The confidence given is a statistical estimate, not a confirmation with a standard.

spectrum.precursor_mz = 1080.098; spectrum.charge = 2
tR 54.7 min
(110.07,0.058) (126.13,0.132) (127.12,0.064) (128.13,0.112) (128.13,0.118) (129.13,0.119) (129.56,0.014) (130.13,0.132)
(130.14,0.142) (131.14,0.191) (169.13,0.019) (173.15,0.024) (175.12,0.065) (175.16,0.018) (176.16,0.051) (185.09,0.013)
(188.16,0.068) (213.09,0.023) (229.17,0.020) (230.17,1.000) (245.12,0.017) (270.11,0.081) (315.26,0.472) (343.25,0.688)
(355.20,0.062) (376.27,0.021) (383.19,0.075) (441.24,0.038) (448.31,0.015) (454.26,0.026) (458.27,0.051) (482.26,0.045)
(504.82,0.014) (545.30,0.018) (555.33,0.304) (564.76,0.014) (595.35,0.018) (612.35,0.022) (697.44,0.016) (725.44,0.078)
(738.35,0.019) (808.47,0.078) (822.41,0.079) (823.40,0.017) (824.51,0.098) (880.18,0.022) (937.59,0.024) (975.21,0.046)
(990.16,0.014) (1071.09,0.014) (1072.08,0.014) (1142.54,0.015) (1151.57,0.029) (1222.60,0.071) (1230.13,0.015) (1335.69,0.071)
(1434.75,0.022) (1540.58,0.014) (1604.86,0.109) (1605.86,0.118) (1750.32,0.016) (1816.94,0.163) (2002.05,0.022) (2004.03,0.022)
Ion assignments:
- y1, 175.12
- y2-NH3, 245.12
- y4-NH3, 441.24
- y4, 458.27
- y5, 545.30
- y7, 822.41
- precursor-NH3^2+, 1071.09
- y10, 1151.57
- y11, 1222.60
- y12, 1335.69
- y13, 1434.75
- y15, 1604.86
- y15 M+1, 1605.86
Call: TKLPNGLVIASLENYSPVSR selected as M+1
Chance of being right: 50%
Could also be: TKLPN(deam)GLVIASLENYSPVSR, 40%
From protein: Cytochrome b-c1 complex subunit 2, mitochondrial (UQCRC2, P22695); Protein positions: 41-60; Neutral mass: 2158.181 Da (M+1 peak)

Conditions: Derived from Homo sapiens. FASP tryptic digestion, TMT-10plex labelling, pooled and separated by HiRIEF isoelectric focusing (IPG strips), fractions run on nano C18 LC with Q Exactive, HCD MS/MS top 5. Recorded for this sample: strain: U1810; material: lung cancer cell line cells; time: 32 h after transfection; method: TMT-10plex, HiRIEF, Q Exactive. These are HCD spectra.